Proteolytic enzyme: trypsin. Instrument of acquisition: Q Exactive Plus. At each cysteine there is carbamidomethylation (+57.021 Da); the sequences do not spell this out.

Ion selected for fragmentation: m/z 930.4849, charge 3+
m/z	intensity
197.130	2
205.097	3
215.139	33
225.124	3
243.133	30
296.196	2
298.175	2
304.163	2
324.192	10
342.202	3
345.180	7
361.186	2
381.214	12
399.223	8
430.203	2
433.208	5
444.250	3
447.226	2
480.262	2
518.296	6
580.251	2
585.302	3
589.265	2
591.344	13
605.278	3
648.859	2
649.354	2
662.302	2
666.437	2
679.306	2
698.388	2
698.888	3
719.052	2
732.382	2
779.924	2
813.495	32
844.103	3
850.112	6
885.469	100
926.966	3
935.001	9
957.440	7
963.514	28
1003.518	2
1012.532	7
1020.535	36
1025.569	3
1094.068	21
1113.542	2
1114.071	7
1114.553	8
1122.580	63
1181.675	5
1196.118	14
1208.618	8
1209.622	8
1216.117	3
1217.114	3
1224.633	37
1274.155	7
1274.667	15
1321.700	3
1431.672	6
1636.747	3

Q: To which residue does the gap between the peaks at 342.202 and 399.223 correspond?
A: The interval measures 57.021 and matches glycine (G), residue mass 57.021.

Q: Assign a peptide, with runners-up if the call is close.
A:
1. EIVGFGFNGVPNYVDRPDFPLPAIR (prob. 0.99)

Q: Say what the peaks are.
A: int. VP at 197.130; int. GF at 205.097; a2 at 215.139; b2-H2O at 225.124; b2 at 243.133; int. VGF at 304.163; b3-H2O at 324.192; b3 at 342.202; int. VGFG at 361.186; b4-H2O at 381.214; b4 at 399.223; b6-H2O at 585.302; int. PNYVD at 589.265; y10++ at 591.344; y11++ at 648.859; y6 at 666.437; y12++ at 698.388; y12++ M+1 at 698.888; y13++ at 779.924; y7 at 813.495; y15++ at 885.469; y16++ at 935.001; y17++ at 963.514; y9 at 1025.569; y19++ at 1094.068; y20-NH3++ at 1114.071; y20++ at 1122.580; y10 at 1181.675; y21++ at 1196.118; b22++ at 1216.117; y22++ at 1224.633; y23++ at 1274.155; y23++ M+1 at 1274.667; y24-H2O++ at 1321.700

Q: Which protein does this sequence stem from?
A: Cytochrome c oxidase subunit 4 (NEZAVI_LOCUS3467, A0A9P0EA43), residues 32 to 56.

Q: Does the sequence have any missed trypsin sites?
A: Zero missed sites.

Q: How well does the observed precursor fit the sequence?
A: The calculated m/z is 930.4852, so the error is -0.3 ppm.